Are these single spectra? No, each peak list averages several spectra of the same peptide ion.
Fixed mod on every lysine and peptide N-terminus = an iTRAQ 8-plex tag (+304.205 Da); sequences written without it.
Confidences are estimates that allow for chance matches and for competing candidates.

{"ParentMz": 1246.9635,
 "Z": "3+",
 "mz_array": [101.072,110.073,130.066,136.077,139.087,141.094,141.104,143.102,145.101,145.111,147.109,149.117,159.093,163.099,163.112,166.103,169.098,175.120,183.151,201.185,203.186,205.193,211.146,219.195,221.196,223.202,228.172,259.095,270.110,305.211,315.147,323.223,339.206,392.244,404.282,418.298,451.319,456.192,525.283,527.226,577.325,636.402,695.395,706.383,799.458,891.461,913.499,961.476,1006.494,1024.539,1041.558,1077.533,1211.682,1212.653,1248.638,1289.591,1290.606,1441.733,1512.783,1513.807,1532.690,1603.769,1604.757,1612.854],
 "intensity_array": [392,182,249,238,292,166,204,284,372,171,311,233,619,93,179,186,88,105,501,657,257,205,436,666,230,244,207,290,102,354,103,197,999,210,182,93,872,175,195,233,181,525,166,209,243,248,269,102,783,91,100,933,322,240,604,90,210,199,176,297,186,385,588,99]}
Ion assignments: 451.319 = y1, 636.402 = y3, 799.458 = y4, 913.499 = y5, 1041.558 = y6, 1211.682 = y8, 1441.733 = y10, 1512.783 = y11, 392.244 = b1, 577.325 = b3, 891.461 = b5, 1006.494 = b6, 1077.533 = b7, 1289.591 = b9, 1532.690 = b11, 1603.769 = b12, 1024.539 = y6-NH3, 270.110 = int(PN(+0.98)G), 315.147 = int(GWA), 339.206 = int(PLQ), 456.192 = int(PN(+0.98)GW), 525.283 = int(PLQW), 527.226 = int(PN(+0.98)GWA), 695.395 = int(PLQWVA), 101.072 = immonium Q, 136.077 = immonium Y, 159.093 = immonium W, 305.211 = tag ion, 1513.807 = y11 13C, 1604.757 = b12 13C
Possible sequences:
1) SGQQWDAPN(+0.98)GWAPLQWVATEGLQNYGQK: very high
Chemical formula: C155[13C]14H248N44[15N]2O50
Monoisotopic mass: 3737.8688 Da
Bonds covered: 16 of 27
Source protein: Periplasmic trehalase (treA, P13482)
Position in protein: 443-470

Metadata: Organism of origin: Escherichia coli. Peptide fragmentation: HCD.